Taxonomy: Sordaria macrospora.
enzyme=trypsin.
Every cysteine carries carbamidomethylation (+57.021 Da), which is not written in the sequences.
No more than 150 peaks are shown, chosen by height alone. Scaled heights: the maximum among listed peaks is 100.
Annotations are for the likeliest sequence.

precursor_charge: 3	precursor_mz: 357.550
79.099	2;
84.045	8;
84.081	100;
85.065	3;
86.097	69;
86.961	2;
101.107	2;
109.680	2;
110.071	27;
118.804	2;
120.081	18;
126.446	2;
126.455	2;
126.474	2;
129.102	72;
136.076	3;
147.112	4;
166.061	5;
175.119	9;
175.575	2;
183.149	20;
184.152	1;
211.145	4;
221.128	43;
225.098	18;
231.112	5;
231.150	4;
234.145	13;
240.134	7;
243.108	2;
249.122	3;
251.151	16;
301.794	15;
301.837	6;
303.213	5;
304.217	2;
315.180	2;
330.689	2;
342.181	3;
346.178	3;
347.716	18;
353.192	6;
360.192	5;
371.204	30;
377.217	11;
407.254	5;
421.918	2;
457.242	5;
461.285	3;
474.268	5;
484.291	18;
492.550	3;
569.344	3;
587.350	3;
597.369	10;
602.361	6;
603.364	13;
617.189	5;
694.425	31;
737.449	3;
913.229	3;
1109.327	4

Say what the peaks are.
147.112 is y1 +K, 234.145 is y2 +S, 371.204 is y3 +H, 484.291 is y4 +I, 597.369 is y5 +L, 694.425 is y6 +P, 347.716 is y6^2, 377.217 is b3 +KTF, 474.268 is b4 +P, 587.350 is b5 +L, 129.102 is y1-H2O, 353.192 is y3-H2O, 360.192 is b3-NH3, 457.242 is b4-NH3, 569.344 is b5-H2O, 101.107 is a1, 183.149 is int PL-CO, 211.145 is int PL, 221.128 is int TF-CO, 225.098 is int HS, 231.112 is int TF-H2O, 249.122 is int TF, 251.151 is int IH, 346.178 is int TFP, 461.285 is int PLIH, 84.081 is Imm-K-NH3, 86.097 is Imm-L/I, 110.071 is Imm-H, 120.081 is Imm-F, 184.152 is int PL-CO M+1

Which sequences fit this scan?
- KTFPLIHSK, very high

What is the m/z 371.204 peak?
The ion y3 accounts for m/z 371.204: the last 3 residues (HSK), charge 1+.

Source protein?
Peptidase M20 dimerisation domain-containing protein (SMACR_08404, A0A8S8ZI54), residues 139 to 147.